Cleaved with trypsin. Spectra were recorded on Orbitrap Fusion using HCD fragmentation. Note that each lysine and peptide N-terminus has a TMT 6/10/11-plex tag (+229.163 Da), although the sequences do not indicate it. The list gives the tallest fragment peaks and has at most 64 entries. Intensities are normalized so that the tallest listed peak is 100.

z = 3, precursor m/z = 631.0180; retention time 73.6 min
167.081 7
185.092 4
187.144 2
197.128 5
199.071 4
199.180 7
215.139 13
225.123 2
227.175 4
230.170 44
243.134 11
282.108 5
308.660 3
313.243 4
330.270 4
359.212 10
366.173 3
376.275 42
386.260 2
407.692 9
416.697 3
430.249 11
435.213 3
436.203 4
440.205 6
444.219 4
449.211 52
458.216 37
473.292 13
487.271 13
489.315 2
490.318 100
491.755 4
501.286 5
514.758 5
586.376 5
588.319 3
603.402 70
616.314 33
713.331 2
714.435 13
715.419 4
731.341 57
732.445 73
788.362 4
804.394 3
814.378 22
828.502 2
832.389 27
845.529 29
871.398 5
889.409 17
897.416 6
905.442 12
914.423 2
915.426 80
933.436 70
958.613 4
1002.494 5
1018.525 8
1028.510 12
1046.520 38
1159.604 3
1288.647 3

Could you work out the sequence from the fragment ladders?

The precursor m/z of 631.0180 at charge 3+ translates to a neutral mass of 1890.032 Da.

From a start of water plus a proton (19.018), the y ions read from the C-terminal end:
y1 376.275: +357.257 = K(+229.16)
y2 490.318: +114.043 = N
y3 603.402: +113.084 = L/I
y4 732.445: +129.043 = E
y5 845.529: +113.084 = L/I
y6 958.613: +113.084 = L/I
Subtracting the last y ion from MH+: 932.43 = a gap of unknown composition

Start at 1.007 (a proton) and follow the b series from the N-terminus:
b1 359.212: +358.205 = E with the terminal +229.16
b2 430.249: +71.037 = A
b3 487.271: +57.022 = G
b4 616.314: +129.043 = E
b5 731.341: +115.027 = D
b6 832.389: +101.048 = T
b7 933.436: +101.047 = T
b8 1046.520: +113.084 = L/I
b9 1159.604: +113.084 = L/I
b10 1288.647: +129.043 = E
Difference between MH+ less water and the last b ion: 584.38 = a gap of unknown composition

Calculated mass 1890.035 Da; matched peptide EAGEDTTLIELNK. The ladders do not distinguish L from I.

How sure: confident
Fragment annotation:
TL-28 internal: 187.14
TL-18 internal: 197.13
LI-28 internal: 199.18
TL internal: 215.14
IE-18 internal: 225.12
LI internal: 227.18
intact tag: 230.17
IE internal: 243.13
b(1): 359.21
y(1): 376.28
b(2): 430.25
y(2)-17: 473.29
b(3): 487.27
y(2): 490.32
y(3)-17: 586.38
a(4): 588.32
y(3): 603.40
b(4): 616.31
b(5)-18: 713.33
y(4)-18: 714.44
y(4)-17: 715.42
b(5): 731.34
y(4): 732.45
a(6): 804.39
b(6)-18: 814.38
y(5)-17: 828.50
b(6): 832.39
y(5): 845.53
a(7): 905.44
b(7)-18: 915.43
b(7): 933.44
y(6): 958.61
a(8): 1018.53
b(8)-18: 1028.51
b(8): 1046.52
b(9): 1159.60
b(10): 1288.65